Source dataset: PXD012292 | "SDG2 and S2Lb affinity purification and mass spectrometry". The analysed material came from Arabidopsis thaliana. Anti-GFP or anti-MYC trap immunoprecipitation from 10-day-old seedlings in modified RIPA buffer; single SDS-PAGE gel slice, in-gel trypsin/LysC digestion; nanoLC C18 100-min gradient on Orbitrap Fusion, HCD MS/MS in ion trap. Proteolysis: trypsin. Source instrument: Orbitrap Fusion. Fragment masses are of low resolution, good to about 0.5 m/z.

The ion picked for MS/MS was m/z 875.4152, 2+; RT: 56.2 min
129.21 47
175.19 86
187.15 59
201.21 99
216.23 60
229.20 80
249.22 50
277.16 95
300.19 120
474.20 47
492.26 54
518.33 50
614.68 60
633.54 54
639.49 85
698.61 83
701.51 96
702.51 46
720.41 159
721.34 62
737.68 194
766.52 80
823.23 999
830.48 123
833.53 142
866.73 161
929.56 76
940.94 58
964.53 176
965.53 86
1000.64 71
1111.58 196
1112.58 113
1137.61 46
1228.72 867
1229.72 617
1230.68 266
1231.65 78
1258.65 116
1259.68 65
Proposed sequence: FESQFFMISDTNKR (confidence 99%)
PTMs: none | Theoretical neutral mass: 1748.8192 Da | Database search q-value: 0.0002 | Neutral mass: 1748.816 Da | Residues the ladder does not order: F1-E2, S3-Q4, T11-K13
Labelled peaks:
* 175.19 = y1+ +R
* 518.33 = y4+ +TNK
* 633.54 = y5+ +D
* 720.41 = y6+ +S
* 833.53 = y7+ +I
* 964.53 = y8+ +M
* 1111.58 = y9+ +F
* 1258.65 = y10+ +F
* 737.68 = y12++ +SQ
* 277.16 = b2+ +FE
* 492.26 = b4+ +SQ
* 639.49 = b5+ +F
* 474.20 = b4-H2O+
* 249.22 = a2+
* 866.73 = parent-H2O++
* 721.34 = y6+ iso1
* 965.53 = y8+ iso1
* 1112.58 = y9+ iso1
* 1259.68 = y10+ iso1